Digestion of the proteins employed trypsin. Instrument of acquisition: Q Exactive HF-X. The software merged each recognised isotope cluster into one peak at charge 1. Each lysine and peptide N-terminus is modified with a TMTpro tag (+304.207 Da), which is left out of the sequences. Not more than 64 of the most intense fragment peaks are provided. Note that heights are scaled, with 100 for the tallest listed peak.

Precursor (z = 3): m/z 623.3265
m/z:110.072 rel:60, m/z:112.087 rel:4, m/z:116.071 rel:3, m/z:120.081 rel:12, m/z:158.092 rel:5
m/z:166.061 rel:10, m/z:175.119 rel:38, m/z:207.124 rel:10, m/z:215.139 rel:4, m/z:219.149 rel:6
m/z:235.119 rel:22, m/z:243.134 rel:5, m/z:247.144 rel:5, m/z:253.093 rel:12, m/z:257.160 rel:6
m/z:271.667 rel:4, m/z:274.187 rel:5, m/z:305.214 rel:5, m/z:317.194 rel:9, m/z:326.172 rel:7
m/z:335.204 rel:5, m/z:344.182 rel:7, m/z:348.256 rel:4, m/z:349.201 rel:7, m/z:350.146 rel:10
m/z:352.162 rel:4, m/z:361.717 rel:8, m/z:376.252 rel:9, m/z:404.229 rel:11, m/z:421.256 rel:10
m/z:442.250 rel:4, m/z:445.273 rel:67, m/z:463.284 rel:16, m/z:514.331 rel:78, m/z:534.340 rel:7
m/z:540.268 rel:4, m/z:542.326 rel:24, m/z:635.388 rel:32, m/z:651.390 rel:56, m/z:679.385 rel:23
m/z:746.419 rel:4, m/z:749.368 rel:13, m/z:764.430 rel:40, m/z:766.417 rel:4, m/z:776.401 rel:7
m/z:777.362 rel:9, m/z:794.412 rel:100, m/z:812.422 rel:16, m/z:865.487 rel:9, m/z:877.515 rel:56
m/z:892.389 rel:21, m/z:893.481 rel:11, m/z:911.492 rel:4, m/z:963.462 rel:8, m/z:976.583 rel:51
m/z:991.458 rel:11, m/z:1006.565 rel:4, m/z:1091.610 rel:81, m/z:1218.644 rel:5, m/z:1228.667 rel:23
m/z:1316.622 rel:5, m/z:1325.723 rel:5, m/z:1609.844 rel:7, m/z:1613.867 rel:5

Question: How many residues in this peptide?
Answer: Residues: 13.

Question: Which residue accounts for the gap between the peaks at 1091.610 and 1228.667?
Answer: A gap of 137.057 fits histidine (H), residue mass 137.059.

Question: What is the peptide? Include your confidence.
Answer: AS[Phospho]PHDVLETIFVR
Probability correct: 99%

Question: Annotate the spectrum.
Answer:
* 110.072 = immonium H
* 112.087 = immonium R-NH3
* 120.081 = immonium F
* 158.092 = y1-NH3
* 175.119 = y1
* 207.124 = internal-PH-CO
* 215.139 = internal-TI
* 219.149 = internal-FV-CO
* 235.119 = internal-PH
* 243.134 = internal-LE
* 247.144 = internal-FV
* 253.093 = internal-HD
* 257.160 = y2-NH3
* 274.187 = y2
* 305.214 = whole tag
* 326.172 = internal-LET-H2O
* 344.182 = internal-LET
* 348.256 = a1
* 350.146 = internal-PHD
* 352.162 = internal-HDV
* 376.252 = b1
* 404.229 = y3-NH3
* 421.256 = y3
* 445.273 = b2-H3PO4
* 534.340 = y4
* 542.326 = b3-H3PO4
* 635.388 = y5
* 679.385 = b4-H3PO4
* 746.419 = y6-H2O
* 749.368 = a4
* 764.430 = y6
* 777.362 = b4
* 794.412 = b5-H3PO4
* 877.515 = y7
* 892.389 = b5
* 893.481 = b6-H3PO4
* 963.462 = a6
* 976.583 = y8
* 991.458 = b6
* 1006.565 = b7-H3PO4
* 1091.610 = y9
* 1228.667 = y10
* 1316.622 = b9-H2O
* 1325.723 = y11

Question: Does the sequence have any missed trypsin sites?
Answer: Zero missed sites.

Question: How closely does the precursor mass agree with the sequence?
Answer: Theoretical m/z 623.3261; mass error +0.6 ppm.

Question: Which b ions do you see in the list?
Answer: b1, b4, b5 and b6.

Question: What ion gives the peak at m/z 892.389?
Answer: At m/z 892.389 the ion is b5, which denotes the first 5 residues (ASPHD), charge 1+.